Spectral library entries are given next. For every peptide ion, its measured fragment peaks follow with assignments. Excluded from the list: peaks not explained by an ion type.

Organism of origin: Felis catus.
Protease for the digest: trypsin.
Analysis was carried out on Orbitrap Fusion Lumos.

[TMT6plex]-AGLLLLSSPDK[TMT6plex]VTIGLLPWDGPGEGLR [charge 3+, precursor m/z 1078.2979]
155.082|3 <internal GP>
158.092|3 <y1-NH3>
175.119|11 <y1>
230.170|42 <whole tag>
273.212|7 <a1>
284.195|3 <internal GLL>
301.208|11 <b1>
341.146|3 <internal GPGE>
345.225|11 <y3>
358.229|16 <b2>
443.318|15 <a3>
471.313|29 <b3>
556.402|7 <a4>
570.344|3 <internal PDK[TMT6plex]>
584.397|33 <b4>
628.342|5 <y6>
667.352|5 <y7-H2O>
668.340|7 <y7-NH3>
669.487|5 <a5>
685.363|100 <y7>
697.482|32 <b5>
777.491|8 <b11(2+)>
810.565|13 <b6>
827.024|4 <b12(2+)>
827.520|6 <b12(2+) 13C>
869.040|5 <b13-NH3(2+)>
877.545|6 <b13(2+)>
878.048|8 <b13(2+) 13C>
897.596|7 <b7>
962.599|11 <b15(2+)>
966.619|3 <b8-H2O>
984.628|4 <b8>
1075.678|4 <b17(2+)>
1076.183|6 <b17(2+) 13C>
1083.521|20 <y10>
1196.717|5 <b10>
1366.711|8 <y13>
1479.804|4 <y14>
1580.839|6 <y15>
Conf.: firm

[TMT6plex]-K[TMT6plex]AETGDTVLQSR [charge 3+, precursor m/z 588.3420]
112.087|5 <imm. R-NH3>
158.092|9 <y1-NH3>
175.119|23 <y1>
230.170|26 <whole tag>
245.125|8 <y2-NH3>
262.151|6 <y2>
294.218|11 <b1(2+)>
329.737|9 <b2(2+)>
373.184|6 <y3-NH3>
390.210|5 <y3>
394.258|30 <b3(2+)>
444.783|10 <b4(2+)>
473.293|8 <b5(2+)>
503.294|14 <y4>
530.807|100 <b6(2+)>
572.325|33 <b7-H2O(2+)>
581.331|81 <b7(2+)>
602.363|8 <y5>
621.860|18 <b8-H2O(2+)>
630.865|68 <b8(2+)>
687.407|29 <b9(2+)>
703.411|50 <y6>
751.437|11 <b10(2+)>
818.441|10 <y7>
875.465|19 <y8>
976.509|27 <y9>
1060.602|6 <b6>
1105.552|9 <y10>
1161.652|6 <b7>
1176.588|24 <y11>
Conf.: firm

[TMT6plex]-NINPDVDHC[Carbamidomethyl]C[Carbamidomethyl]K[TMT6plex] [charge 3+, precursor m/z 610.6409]
110.071|51 <imm. H>
133.043|3 <imm. C(cam)>
213.087|15 <internal PD>
225.098|7 <internal DH-CO>
230.171|35 <whole tag>
253.094|10 <internal DH>
298.098|5 <internal HC[Carbamidomethyl]>
316.219|4 <a1>
344.214|36 <b1>
348.673|5 <y3(2+)>
352.163|4 <internal VDH>
376.276|25 <y1>
413.124|3 <internal DHC[Carbamidomethyl]>
417.203|41 <y4(2+)>
427.183|11 <internal PDVD>
429.303|16 <a2>
457.298|37 <b2>
465.711|3 <y5-H2O(2+)>
474.716|9 <y5(2+)>
515.245|8 <y6-H2O(2+)>
524.251|13 <y6(2+)>
536.308|63 <y2>
543.347|8 <a3>
564.244|3 <internal PDVDH>
567.792|9 <b8(2+)>
571.341|83 <b3>
604.637|9 <precursor-H2O(3+)>
621.286|4 <y8-H2O(2+)>
630.290|13 <y8(2+)>
668.394|4 <b4>
687.311|4 <y9(2+)>
696.338|100 <y3>
766.395|5 <b5-NH3>
783.421|77 <b5>
833.397|23 <y4>
854.495|3 <a6>
882.490|12 <b6>
948.423|16 <y5>
980.491|7 <b7-NH3>
997.516|61 <b7>
1047.491|5 <y6>
1162.518|3 <y7>
1259.571|9 <y8>
Conf.: firm

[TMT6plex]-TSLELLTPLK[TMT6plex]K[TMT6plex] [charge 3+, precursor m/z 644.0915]
201.124|7 <internal SL>
230.171|100 <whole tag>
303.223|9 <a1>
331.219|20 <b1>
376.276|58 <y1>
418.251|16 <b2>
472.340|83 <y4(2+)>
503.340|10 <a3>
513.855|20 <y5-H2O(2+)>
522.864|24 <y5(2+)>
531.335|21 <b3>
568.401|7 <internal PLK[TMT6plex]>
579.407|15 <y6(2+)>
632.381|12 <a4>
635.948|19 <y7(2+)>
638.088|36 <precursor-H2O(3+)>
660.378|86 <b4>
700.469|13 <y8(2+)>
733.535|18 <y2>
745.467|7 <a5>
757.009|7 <y9(2+)>
773.461|78 <b5>
777.997|14 <b10(2+)>
800.527|11 <y10(2+)>
846.620|12 <y3>
943.671|86 <y4>
969.581|9 <b7-H2O>
987.593|31 <b7>
1044.718|35 <y5>
1157.802|14 <y6>
Conf.: firm

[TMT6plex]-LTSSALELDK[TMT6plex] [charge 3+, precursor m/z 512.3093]
102.055|6 <imm. E>
215.139|8 <internal LE-CO>
225.122|3 <internal LE-H2O>
230.170|34 <whole tag>
243.133|6 <internal LE>
315.259|7 <a1>
343.254|12 <b1>
359.248|3 <y1-NH3>
376.276|64 <y1>
444.301|9 <b2>
491.303|79 <y2>
503.339|3 <a3>
531.334|10 <b3>
590.372|6 <a4>
600.355|25 <b4-H2O>
604.387|48 <y3>
618.366|53 <b4>
661.409|20 <a5>
671.391|16 <b5-H2O>
689.403|100 <b5>
715.418|8 <y4-H2O>
733.429|20 <y4>
774.492|4 <a6>
802.487|29 <b6>
903.536|4 <a7>
931.528|18 <b7>
Conf.: firm